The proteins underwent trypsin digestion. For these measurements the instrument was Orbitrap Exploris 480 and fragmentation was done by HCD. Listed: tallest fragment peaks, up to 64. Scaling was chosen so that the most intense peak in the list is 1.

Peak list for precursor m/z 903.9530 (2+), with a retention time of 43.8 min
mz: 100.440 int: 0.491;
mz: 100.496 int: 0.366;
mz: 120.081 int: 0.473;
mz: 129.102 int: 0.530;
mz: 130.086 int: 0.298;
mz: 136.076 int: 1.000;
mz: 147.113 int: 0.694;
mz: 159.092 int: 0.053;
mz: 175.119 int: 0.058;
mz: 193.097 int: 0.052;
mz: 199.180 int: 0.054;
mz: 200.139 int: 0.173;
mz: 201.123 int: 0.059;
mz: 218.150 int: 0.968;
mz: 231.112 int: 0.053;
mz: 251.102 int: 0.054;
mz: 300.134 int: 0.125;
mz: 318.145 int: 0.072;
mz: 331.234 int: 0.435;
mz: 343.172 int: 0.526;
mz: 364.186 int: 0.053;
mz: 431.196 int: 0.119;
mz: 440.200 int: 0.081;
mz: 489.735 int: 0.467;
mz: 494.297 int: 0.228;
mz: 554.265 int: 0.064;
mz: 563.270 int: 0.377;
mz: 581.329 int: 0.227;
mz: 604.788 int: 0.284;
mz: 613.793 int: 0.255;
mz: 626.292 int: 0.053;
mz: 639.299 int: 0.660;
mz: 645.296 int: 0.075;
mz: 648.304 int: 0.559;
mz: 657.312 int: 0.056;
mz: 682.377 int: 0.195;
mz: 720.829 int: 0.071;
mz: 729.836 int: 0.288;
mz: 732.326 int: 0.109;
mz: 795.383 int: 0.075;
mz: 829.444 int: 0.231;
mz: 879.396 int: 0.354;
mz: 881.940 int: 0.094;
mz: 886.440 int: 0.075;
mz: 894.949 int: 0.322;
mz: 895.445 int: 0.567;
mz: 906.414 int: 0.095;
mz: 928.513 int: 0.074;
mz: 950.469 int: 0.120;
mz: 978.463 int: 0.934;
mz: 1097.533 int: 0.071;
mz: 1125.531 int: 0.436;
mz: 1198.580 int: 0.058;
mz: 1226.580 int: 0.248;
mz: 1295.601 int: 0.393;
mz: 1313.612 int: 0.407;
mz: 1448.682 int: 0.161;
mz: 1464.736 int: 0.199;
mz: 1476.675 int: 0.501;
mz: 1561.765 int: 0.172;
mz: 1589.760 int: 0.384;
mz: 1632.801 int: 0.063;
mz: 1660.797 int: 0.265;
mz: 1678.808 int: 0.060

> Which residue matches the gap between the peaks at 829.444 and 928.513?
Difference 99.069, in line with valine (V) (residue mass 99.068).

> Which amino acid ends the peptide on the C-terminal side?
Lysine (K)

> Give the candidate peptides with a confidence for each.
RADGSGTSFVFTSYLAK
Assignment confidence: 0.99

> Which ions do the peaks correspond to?
* 136.076 = imm. Y
* 218.150 = y_2
* 978.463 = b_10
* 147.113 = y_1
* 895.445 = parent-NH3^2
* 648.304 = b_13-H2O^2
* 129.102 = y_1-H2O
* 343.172 = b_3
* 1476.675 = b_14
* 120.081 = imm. F
* 489.735 = b_10^2
* 1125.531 = b_11
* 331.234 = y_3
* 1313.612 = b_13
* 1295.601 = b_13-H2O
* 1589.760 = b_15
* 563.270 = b_11^2
* 879.396 = b_9
* 894.949 = parent-H2O^2
* 130.086 = y_1-NH3
* 729.836 = b_14-H2O^2
* 604.788 = b_12-H2O^2
* 1660.797 = b_16
* 613.793 = b_12^2
* 1226.580 = b_12
* 829.444 = y_7
* 494.297 = y_4
* 581.329 = y_5
* 1464.736 = y_14
* 682.377 = y_6
* 200.139 = y_2-H2O
* 1561.765 = y_15-H2O
* 1448.682 = a_14
* 950.469 = a_10
* 431.196 = b_9-H2O^2
* 732.326 = b_8
* 440.200 = b_9^2
* 795.383 = b_15^2
* 645.296 = b_7
* 928.513 = y_8
* 1097.533 = a_11
* 554.265 = b_11-H2O^2
* 1632.801 = y_16-H2O
* 201.123 = y_2-NH3
* 1198.580 = a_12
* 657.312 = b_13^2
* 251.102 = int. SY
* 364.186 = int. SYL